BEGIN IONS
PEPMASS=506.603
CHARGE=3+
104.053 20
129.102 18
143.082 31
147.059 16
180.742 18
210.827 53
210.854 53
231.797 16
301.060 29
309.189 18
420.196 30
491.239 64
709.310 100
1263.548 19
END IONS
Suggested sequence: LGANAILGVSMAC[+71.0371]AR [low]
Neutral mass: 1516.787 Da
Fragment ions:
104.053,imm M
420.196,y3
491.239,y4
709.310,y6

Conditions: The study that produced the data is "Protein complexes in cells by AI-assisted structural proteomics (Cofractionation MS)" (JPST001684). The biological material was derived from Bacillus subtilis subsp. subtilis str. 168. The sample: strain: 168. Proteins were subjected to digestion with trypsin. The mass spectrometer used for acquisition was Q Exactive.